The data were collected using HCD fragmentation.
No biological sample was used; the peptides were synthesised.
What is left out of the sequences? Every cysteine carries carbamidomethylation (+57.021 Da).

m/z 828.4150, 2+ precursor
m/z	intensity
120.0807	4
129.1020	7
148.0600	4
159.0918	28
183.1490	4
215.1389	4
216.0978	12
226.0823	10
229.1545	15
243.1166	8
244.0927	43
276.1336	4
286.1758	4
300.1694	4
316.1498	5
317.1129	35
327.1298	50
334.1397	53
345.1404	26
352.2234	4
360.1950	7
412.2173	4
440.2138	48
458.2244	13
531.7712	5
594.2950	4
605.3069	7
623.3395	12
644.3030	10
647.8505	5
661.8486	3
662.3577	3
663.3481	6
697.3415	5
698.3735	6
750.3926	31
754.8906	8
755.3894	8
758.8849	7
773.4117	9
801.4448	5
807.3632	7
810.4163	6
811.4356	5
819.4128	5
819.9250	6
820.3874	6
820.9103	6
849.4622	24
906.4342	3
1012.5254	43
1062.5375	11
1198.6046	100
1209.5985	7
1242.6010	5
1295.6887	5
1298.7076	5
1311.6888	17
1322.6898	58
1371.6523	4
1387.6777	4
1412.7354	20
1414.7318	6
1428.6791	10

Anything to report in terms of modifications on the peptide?
No, nothing to report.

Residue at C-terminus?
E = glutamate.

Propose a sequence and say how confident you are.
NETIWYVRFLWE
Probability correct: 99%
Also possible: none in contention

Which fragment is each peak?
1198.6046 → y8
1322.6898 → b10
334.1397 → y2
327.1298 → b3-H2O
440.2138 → b4-H2O
1012.5254 → y7
244.0927 → b2
750.3926 → y5
159.0918 → imm. W
345.1404 → b3
849.4622 → y6
1412.7354 → y10
1311.6888 → y9
458.2244 → b4
216.0978 → a2
1062.5375 → b8
226.0823 → b2-H2O
644.3030 → b5
755.3894 → b11^2 isotope
754.8906 → b11^2
1209.5985 → b9
605.3069 → b9^2
807.3632 → b6
531.7712 → b8^2
819.4128 → prec-H2O^2
215.1389 → internal-TI
594.2950 → y4
148.0600 → y1
300.1694 → internal-IW
120.0807 → imm. F
661.8486 → b10^2
906.4342 → b7

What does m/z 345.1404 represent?
Peak at m/z 345.1404, assigned b3: the first 3 residues (NET), charge 1+.